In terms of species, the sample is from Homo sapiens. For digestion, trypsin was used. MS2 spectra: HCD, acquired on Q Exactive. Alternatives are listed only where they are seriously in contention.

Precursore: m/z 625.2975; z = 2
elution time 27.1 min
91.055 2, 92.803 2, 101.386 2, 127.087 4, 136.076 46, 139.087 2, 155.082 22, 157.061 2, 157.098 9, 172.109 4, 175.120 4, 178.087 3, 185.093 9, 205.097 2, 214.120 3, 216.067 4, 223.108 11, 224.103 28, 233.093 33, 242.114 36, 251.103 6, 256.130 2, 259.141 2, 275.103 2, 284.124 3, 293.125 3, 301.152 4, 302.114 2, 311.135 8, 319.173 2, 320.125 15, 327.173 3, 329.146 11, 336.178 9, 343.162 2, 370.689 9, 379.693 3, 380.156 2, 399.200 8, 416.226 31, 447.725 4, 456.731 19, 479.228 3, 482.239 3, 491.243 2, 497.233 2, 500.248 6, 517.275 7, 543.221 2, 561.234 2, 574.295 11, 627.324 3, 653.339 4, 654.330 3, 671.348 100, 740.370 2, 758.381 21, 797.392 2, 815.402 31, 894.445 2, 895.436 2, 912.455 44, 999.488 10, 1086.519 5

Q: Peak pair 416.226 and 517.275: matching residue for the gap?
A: The gap is 101.049, which matches threonine (T), residue mass 101.048.

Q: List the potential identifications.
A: YSSPGSPGTPGSR [very strong, 99%]

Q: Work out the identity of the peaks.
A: {"int PG-CO": 127.087, "imm(Y)": 136.076, "int PG": 155.082, "int SP-CO": 157.098, "y1+": 175.120, "int SP": 185.093, "a2+": 223.108, "int SPG-H2O": 224.103, "b2-H2O+": 233.093, "int SPG": 242.114, "b2+": 251.103, "int PGT": 256.130, "y3+": 319.173, "b3-H2O+": 320.125, "y7-H2O++": 327.173, "int SSPG": 329.146, "y7++": 336.178, "int SPGT": 343.162, "y8-H2O++": 370.689, "y8++": 379.693, "y4-NH3+": 399.200, "y4+": 416.226, "y10-H2O++": 447.725, "y10++": 456.731, "y11-H2O++": 491.243, "int PGSPGT": 497.233, "y11++": 500.248, "y5+": 517.275, "b6-H2O+": 561.234, "y6+": 574.295, "y7-H2O+": 653.339, "y7+": 671.348, "y8-H2O+": 740.370, "y8+": 758.381, "y9-H2O+": 797.392, "y9+": 815.402, "y10-H2O+": 894.445, "y10-NH3+": 895.436, "y10+": 912.455, "y11+": 999.488, "y12+": 1086.519}

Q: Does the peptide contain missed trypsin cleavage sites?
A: Missed cleavages: none.

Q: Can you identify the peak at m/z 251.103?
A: At m/z 251.103 the ion is b2+, which denotes the first 2 residues (YS), charge 1+.

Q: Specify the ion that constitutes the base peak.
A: m/z 671.348 corresponds to y7+, i.e. the last 7 residues (PGTPGSR), charge 1+.

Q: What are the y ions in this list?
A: y1, y3, y4, y5, y6, y7, y8, y9, y10, y11 and y12.